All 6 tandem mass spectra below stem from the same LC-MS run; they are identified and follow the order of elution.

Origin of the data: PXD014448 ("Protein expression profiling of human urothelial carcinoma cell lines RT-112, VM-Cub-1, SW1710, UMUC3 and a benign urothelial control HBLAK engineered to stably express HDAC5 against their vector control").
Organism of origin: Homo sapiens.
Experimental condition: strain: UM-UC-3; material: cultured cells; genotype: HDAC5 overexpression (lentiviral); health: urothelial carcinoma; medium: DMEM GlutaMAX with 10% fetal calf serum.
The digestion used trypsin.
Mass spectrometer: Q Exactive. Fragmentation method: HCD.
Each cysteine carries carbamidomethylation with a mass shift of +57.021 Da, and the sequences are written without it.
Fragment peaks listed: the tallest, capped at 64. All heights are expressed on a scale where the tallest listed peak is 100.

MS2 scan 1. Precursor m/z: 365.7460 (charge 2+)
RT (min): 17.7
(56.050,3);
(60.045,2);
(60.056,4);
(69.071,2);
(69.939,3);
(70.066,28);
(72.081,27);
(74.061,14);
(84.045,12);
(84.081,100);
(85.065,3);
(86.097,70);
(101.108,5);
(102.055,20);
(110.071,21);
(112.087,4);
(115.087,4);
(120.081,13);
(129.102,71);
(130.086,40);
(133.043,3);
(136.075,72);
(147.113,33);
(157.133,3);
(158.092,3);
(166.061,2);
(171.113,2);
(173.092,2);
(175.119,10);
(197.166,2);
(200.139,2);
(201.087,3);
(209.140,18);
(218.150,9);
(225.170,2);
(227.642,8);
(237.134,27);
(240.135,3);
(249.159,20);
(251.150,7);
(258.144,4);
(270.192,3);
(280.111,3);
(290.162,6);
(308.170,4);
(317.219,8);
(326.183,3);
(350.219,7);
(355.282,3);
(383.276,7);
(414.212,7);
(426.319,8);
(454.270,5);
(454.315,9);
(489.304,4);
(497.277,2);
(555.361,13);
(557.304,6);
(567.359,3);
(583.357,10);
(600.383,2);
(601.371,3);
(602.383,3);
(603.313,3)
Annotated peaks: 60.05 imm. S, 84.08 imm. K-NH3, 86.10 imm. L/I, 101.11 a1, 129.10 y1-H2O, 130.09 y1-NH3, 147.11 y1, 200.14 y2-H2O, 218.15 y2, 489.30 y5, 567.36 b6-NH3, 602.38 y6
Assignment: KLLSAAK
ID confidence: 0.95

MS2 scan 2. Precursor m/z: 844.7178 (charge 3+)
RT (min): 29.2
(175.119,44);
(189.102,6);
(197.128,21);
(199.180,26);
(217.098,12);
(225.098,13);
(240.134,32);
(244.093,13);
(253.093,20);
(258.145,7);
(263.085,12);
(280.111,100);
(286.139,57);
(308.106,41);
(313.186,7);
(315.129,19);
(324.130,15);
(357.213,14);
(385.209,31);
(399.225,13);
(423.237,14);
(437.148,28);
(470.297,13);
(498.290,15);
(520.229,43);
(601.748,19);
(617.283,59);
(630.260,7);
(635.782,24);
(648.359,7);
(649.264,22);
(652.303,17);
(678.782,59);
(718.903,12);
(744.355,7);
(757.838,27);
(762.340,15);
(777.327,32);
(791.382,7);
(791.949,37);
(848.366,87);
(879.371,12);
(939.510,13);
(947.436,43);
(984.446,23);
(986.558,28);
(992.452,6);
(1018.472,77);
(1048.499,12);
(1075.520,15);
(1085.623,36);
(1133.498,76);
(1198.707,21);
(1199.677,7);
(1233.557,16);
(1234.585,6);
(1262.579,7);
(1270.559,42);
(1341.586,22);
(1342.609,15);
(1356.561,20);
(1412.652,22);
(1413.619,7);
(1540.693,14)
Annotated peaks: 175.12 y1, 225.10 int. HD-CO, 240.13 int. EK-H2O, 244.09 int. NE, 253.09 int. HD, 258.15 int. EK, 280.11 a2, 286.14 int. DAV, 308.11 b2, 313.19 int. AIQ, 315.13 int. NEA, 324.13 int. AHD, 437.15 b3, 520.23 y4, 635.78 y11²⁺, 757.84 b13²⁺, 762.34 y14-NH3²⁺, 777.33 y6, 848.37 y7, 879.37 b7, 947.44 y8, 984.45 y18²⁺, 992.45 b8, 1018.47 y9, 1048.50 y19²⁺, 1133.50 y10, 1234.59 a11, 1262.58 b11, 1270.56 y11, 1341.59 y12, 1540.69 y14
Assignment: CFEKNEAIQAAHDAVAQEGQCR
ID confidence: 0.99

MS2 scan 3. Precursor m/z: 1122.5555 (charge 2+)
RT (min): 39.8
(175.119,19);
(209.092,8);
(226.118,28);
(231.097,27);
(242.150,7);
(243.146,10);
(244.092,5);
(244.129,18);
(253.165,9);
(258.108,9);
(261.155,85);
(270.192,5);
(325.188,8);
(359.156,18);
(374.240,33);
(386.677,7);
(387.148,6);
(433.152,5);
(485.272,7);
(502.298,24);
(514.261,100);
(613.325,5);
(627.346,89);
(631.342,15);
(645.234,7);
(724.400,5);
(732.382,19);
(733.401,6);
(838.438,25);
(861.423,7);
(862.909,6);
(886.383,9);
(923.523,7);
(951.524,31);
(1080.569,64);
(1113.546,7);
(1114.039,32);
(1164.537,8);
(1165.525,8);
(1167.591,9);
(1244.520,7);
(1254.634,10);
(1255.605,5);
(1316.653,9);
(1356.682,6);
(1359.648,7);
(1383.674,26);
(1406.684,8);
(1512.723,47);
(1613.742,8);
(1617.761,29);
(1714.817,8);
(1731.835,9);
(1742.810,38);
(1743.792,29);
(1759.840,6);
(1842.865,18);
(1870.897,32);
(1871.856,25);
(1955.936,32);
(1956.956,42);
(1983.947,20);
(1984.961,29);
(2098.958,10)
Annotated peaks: 231.10 int. ET, 242.15 int. QI, 243.15 y2-H2O, 244.13 y2-NH3, 253.17 b2-NH3, 258.11 int. EQ, 261.16 y2, 270.19 b2, 325.19 int. LPN, 359.16 int. TEQ, 374.24 y3, 485.27 y4-NH3, 502.30 y4, 514.26 b4, 613.33 y5-H2O, 627.35 b5, 631.34 y5, 724.40 b6, 732.38 y6, 838.44 b7, 861.42 y7, 862.91 b15-H2O²⁺, 951.52 b8, 1080.57 b9, 1113.55 precursor-H2O²⁺, 1114.04 precursor-NH3²⁺, 1164.54 y10, 1167.59 b10, 1254.63 b11, 1383.67 b12, 1512.72 b13, 1617.76 y14, 1714.82 a15, 1742.81 b15, 1983.95 b17, 1984.96 b17+i
Assignment: IREDLPNLESSEETEQINK
ID confidence: 0.99

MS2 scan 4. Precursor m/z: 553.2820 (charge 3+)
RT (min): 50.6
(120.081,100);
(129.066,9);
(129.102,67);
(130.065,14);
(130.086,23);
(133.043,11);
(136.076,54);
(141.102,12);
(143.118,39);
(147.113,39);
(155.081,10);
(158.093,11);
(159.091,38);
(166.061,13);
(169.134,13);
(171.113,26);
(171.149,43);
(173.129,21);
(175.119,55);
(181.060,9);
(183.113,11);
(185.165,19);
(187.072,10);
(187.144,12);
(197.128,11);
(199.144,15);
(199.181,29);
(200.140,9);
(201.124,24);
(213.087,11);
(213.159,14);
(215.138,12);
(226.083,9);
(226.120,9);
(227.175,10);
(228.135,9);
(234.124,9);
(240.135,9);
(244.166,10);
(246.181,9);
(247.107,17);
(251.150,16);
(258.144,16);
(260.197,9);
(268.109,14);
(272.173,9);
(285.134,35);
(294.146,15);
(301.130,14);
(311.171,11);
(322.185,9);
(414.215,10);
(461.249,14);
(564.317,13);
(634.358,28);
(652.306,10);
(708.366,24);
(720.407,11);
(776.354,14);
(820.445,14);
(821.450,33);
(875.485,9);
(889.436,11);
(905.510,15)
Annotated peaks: 129.10 y1-H2O, 130.09 y1-NH3, 136.08 imm. Y, 147.11 y1, 159.09 imm. W, 226.08 b2-NH3, 258.14 y2-NH3, 461.25 y3, 708.37 y11²⁺, 776.35 y6, 889.44 y7
Assignment: QNILYHLGEEWQK
ID confidence: 0.90

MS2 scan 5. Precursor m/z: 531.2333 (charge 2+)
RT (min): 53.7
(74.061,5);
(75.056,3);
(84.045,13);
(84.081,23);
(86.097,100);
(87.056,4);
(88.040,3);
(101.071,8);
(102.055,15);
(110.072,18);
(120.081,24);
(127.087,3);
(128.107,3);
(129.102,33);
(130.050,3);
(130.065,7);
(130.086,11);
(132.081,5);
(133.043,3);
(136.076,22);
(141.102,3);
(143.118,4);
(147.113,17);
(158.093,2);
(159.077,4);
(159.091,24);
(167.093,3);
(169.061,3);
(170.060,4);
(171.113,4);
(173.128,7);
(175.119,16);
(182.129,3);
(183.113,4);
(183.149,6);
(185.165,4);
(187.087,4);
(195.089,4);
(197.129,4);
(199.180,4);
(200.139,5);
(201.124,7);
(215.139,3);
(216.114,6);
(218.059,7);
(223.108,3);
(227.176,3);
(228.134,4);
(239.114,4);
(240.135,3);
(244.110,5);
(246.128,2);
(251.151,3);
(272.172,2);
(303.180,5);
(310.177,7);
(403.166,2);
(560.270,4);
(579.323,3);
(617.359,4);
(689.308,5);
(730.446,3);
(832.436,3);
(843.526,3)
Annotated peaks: 84.05 imm. E-H2O, 84.08 imm. K-NH3, 102.06 a1, 129.10 y1-H2O, 130.05 b1, 130.09 y1-NH3, 136.08 imm. Y, 147.11 y1, 159.08 a2, 159.09 imm. W, 169.06 b2-H2O, 310.18 y2, 560.27 y4, 689.31 y5
Assignment: (ac)-SGWESYYK
ID confidence: 0.99

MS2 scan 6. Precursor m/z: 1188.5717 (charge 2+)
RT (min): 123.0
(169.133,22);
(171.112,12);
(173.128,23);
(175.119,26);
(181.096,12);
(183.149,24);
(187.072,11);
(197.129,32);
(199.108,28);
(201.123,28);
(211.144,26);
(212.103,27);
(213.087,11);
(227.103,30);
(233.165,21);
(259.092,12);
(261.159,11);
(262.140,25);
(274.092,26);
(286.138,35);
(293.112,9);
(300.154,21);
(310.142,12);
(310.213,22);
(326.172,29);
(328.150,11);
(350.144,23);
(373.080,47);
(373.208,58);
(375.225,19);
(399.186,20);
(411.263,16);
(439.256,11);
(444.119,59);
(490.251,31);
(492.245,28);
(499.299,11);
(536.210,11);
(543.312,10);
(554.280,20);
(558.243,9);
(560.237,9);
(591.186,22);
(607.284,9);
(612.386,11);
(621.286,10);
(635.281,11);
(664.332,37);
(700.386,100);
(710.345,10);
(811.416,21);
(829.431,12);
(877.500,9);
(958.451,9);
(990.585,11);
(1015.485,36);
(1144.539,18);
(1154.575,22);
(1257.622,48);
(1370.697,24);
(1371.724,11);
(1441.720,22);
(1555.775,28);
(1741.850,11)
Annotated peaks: 262.14 y2, 286.14 b3, 300.15 int. LEG, 326.17 int. PID, 375.23 y3, 439.26 int. PIDI, 490.25 y4, 536.21 int. GEYW, 554.28 int. PIDID, 558.24 int. WWNA, 607.28 a5, 635.28 b5, 700.39 y6, 811.42 y7-H2O, 829.43 y7, 1015.49 y9, 1144.54 y10, 1257.62 y11, 1370.70 y12, 1441.72 y13, 1555.78 y14, 1741.85 y15
Assignment: VGEYWWNAILEGEEPIDIDK
ID confidence: 0.99
Probable co-eluting peptide: QLSPTEAFPVLVGDMDNSGSLNAQVIHQLGPGLR, 3+, precursor 1187.61. Ions: 175.12 y1, 499.30 y5, 612.39 y6, 877.50 y8, 990.59 y9